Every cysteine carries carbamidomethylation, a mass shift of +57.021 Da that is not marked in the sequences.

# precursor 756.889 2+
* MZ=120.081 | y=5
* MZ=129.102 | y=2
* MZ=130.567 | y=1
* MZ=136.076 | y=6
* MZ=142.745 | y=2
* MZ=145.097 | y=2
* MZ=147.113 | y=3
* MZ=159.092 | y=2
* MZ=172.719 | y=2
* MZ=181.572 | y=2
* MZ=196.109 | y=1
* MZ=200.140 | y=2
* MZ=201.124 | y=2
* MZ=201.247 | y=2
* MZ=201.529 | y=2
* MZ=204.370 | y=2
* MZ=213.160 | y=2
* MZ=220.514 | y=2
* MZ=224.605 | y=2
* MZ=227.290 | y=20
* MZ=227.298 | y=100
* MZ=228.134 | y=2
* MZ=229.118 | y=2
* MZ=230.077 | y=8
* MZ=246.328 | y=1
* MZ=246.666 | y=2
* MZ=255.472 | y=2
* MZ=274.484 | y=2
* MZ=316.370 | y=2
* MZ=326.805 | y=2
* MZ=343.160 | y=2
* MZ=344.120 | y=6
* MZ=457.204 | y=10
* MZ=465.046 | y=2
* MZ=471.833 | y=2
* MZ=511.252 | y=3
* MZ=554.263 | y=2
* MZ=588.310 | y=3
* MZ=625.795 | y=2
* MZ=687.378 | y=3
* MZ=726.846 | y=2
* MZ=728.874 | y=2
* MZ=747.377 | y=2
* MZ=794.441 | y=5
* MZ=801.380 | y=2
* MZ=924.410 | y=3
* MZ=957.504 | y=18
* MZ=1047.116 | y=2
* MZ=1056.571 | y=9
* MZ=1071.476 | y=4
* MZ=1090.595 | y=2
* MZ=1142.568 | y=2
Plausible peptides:
1. NDNLVYVYNLGTK, 0.99
Mods: none
Theoretical neutral mass: 1511.7620 Da
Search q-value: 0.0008
Species: Homo sapiens
Order taken from the database: N1-D2, V7-T12
Peaks accounted for:
* MZ=120.081 | y=5 | assignment=n/a
* MZ=129.102 | y=2 | assignment=y1-H2O
* MZ=130.567 | y=1 | assignment=n/a
* MZ=136.076 | y=6 | assignment=imm Y
* MZ=142.745 | y=2 | assignment=n/a
* MZ=145.097 | y=2 | assignment=n/a
* MZ=147.113 | y=3 | assignment=y1
* MZ=159.092 | y=2 | assignment=n/a
* MZ=172.719 | y=2 | assignment=n/a
* MZ=181.572 | y=2 | assignment=n/a
* MZ=196.109 | y=1 | assignment=n/a
* MZ=200.140 | y=2 | assignment=n/a
* MZ=201.124 | y=2 | assignment=n/a
* MZ=201.247 | y=2 | assignment=n/a
* MZ=201.529 | y=2 | assignment=n/a
* MZ=204.370 | y=2 | assignment=n/a
* MZ=213.160 | y=2 | assignment=n/a
* MZ=220.514 | y=2 | assignment=n/a
* MZ=224.605 | y=2 | assignment=n/a
* MZ=227.290 | y=20 | assignment=n/a
* MZ=227.298 | y=100 | assignment=n/a
* MZ=228.134 | y=2 | assignment=n/a
* MZ=229.118 | y=2 | assignment=n/a
* MZ=230.077 | y=8 | assignment=b2
* MZ=246.328 | y=1 | assignment=n/a
* MZ=246.666 | y=2 | assignment=n/a
* MZ=255.472 | y=2 | assignment=n/a
* MZ=274.484 | y=2 | assignment=n/a
* MZ=316.370 | y=2 | assignment=n/a
* MZ=326.805 | y=2 | assignment=n/a
* MZ=343.160 | y=2 | assignment=int DNL
* MZ=344.120 | y=6 | assignment=b3
* MZ=457.204 | y=10 | assignment=b4
* MZ=465.046 | y=2 | assignment=n/a
* MZ=471.833 | y=2 | assignment=n/a
* MZ=511.252 | y=3 | assignment=n/a
* MZ=554.263 | y=2 | assignment=n/a
* MZ=588.310 | y=3 | assignment=n/a
* MZ=625.795 | y=2 | assignment=n/a
* MZ=687.378 | y=3 | assignment=n/a
* MZ=726.846 | y=2 | assignment=n/a
* MZ=728.874 | y=2 | assignment=n/a
* MZ=747.377 | y=2 | assignment=n/a
* MZ=794.441 | y=5 | assignment=y7
* MZ=801.380 | y=2 | assignment=b7-NH3
* MZ=924.410 | y=3 | assignment=n/a
* MZ=957.504 | y=18 | assignment=y8
* MZ=1047.116 | y=2 | assignment=n/a
* MZ=1056.571 | y=9 | assignment=y9
* MZ=1071.476 | y=4 | assignment=n/a
* MZ=1090.595 | y=2 | assignment=n/a
* MZ=1142.568 | y=2 | assignment=n/a

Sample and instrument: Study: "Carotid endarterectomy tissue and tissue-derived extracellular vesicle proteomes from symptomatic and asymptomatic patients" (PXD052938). This sample is of Homo sapiens origin. Proteolytic enzyme: trypsin. Instrument: Orbitrap Exploris 480 (fragmentation by HCD).